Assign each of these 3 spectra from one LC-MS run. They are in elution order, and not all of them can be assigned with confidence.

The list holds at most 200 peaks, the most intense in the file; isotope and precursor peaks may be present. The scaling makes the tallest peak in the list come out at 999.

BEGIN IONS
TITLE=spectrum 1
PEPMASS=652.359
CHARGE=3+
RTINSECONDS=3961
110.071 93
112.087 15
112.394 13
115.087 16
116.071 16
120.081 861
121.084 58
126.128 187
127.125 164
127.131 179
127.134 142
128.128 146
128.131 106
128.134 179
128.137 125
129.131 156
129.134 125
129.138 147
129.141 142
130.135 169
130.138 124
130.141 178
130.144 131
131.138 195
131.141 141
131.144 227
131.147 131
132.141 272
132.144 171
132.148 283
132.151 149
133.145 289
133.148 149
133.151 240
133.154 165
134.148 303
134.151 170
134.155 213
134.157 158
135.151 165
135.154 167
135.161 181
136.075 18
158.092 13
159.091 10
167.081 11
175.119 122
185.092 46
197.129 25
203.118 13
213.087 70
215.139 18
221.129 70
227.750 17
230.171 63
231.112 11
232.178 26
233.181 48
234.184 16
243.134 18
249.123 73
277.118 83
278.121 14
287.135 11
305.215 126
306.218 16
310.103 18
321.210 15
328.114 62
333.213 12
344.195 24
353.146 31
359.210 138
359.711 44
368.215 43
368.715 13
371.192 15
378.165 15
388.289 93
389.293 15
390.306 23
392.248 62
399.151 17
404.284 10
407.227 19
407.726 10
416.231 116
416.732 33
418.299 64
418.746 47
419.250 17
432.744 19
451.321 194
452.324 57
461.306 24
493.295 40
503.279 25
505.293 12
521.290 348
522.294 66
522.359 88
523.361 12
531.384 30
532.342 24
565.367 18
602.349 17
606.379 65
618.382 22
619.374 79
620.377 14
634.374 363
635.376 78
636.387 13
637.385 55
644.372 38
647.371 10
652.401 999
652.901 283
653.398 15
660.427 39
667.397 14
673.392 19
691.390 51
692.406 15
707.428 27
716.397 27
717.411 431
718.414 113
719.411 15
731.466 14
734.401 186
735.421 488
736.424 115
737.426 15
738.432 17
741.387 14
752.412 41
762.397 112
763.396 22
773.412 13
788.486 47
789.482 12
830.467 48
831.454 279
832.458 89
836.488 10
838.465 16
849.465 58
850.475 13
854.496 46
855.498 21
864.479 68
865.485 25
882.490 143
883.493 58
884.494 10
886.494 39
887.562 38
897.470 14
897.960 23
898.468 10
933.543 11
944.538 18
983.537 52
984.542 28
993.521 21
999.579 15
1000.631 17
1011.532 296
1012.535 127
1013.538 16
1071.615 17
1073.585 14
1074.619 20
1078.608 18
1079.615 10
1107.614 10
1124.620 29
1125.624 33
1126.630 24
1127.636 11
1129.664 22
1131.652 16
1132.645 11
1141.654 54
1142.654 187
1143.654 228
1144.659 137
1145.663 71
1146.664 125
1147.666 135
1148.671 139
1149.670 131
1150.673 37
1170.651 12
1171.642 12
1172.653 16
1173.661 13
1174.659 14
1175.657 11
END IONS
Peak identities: no ion series assigned
Best match: unassigned
Seems to contain ions of: [TMTpro]-IIEQVLER, 2+, precursor 652.40. Ions: y1 175.119, b2 531.384, y5 644.372, b3 660.427, y6 773.412, b4 788.486, y7 886.494, b6 1000.631

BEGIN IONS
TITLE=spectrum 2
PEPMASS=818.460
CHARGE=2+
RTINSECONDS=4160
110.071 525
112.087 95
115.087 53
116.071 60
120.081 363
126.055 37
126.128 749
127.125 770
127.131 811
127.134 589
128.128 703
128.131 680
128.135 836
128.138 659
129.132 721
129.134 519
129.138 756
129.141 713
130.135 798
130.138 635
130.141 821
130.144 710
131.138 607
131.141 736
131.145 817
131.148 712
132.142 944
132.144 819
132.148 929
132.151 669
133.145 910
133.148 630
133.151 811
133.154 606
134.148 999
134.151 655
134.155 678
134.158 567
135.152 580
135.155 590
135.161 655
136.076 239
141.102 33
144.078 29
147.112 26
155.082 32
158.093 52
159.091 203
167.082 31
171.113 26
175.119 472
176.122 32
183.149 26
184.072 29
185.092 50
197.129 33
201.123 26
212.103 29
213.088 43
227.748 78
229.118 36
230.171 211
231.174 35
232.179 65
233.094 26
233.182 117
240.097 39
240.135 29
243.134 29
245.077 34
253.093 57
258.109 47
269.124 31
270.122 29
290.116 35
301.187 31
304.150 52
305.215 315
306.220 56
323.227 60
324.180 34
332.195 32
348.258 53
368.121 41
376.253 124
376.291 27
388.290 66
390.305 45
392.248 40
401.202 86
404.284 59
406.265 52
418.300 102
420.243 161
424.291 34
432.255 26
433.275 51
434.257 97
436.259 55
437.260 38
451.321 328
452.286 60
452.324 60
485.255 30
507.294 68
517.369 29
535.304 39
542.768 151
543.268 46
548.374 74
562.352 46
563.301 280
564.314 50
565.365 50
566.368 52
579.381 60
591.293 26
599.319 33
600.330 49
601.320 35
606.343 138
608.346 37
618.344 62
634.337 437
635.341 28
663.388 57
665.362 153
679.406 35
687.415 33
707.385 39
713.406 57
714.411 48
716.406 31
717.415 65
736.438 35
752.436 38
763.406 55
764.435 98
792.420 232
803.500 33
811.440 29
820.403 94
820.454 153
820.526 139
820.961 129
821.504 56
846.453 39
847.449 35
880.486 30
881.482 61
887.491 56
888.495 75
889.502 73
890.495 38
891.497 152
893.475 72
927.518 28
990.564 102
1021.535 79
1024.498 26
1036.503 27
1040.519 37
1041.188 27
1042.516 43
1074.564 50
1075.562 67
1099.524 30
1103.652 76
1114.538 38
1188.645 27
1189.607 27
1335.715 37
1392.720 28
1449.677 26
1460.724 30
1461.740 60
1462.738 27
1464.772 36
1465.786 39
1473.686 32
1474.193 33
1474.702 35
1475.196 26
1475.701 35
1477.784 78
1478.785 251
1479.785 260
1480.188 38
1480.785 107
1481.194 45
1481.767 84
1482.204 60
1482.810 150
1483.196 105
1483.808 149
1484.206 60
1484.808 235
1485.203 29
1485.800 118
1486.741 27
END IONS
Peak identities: no ion series assigned
Best match: no confident match

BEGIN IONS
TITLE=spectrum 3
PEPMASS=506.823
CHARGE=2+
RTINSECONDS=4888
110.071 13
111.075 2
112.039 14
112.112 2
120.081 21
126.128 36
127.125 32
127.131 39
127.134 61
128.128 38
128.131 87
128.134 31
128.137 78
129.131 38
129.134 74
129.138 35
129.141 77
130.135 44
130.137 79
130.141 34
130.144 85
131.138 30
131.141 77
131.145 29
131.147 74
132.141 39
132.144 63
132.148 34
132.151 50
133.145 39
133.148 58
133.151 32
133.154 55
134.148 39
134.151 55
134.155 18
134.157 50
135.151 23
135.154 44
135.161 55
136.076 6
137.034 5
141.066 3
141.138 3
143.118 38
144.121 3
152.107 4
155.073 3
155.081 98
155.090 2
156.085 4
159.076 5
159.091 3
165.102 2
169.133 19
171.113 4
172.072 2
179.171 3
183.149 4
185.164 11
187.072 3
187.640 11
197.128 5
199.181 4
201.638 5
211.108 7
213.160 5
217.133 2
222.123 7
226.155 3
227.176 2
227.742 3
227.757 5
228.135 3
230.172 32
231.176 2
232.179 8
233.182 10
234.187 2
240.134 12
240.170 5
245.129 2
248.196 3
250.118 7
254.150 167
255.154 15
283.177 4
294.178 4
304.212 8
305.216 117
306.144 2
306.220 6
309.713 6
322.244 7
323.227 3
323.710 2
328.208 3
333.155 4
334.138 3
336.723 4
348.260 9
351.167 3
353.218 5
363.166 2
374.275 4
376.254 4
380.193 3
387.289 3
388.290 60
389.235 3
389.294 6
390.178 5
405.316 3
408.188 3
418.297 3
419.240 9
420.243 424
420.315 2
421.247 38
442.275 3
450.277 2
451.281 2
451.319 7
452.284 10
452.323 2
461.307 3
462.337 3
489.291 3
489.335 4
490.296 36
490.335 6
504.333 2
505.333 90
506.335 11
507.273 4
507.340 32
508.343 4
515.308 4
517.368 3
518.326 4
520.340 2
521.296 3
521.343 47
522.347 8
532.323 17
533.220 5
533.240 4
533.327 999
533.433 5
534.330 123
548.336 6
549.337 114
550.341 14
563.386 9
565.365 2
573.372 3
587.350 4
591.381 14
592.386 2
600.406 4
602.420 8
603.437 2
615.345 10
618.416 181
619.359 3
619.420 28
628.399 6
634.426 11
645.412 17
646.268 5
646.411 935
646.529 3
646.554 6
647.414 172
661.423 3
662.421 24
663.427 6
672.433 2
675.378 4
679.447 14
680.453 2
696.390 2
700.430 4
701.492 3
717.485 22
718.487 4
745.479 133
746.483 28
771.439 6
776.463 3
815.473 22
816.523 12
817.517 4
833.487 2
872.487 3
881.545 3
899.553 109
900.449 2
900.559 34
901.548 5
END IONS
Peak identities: no ion series assigned
Best match: no confident match

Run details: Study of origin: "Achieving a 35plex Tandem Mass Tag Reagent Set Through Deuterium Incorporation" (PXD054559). The origin of the sample is Homo sapiens. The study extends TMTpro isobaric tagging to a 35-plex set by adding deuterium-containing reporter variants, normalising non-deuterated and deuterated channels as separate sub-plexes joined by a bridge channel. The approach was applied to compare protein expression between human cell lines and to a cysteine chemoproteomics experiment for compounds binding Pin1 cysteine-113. Protein cleavage by trypsin. Fragmentation was done with HCD.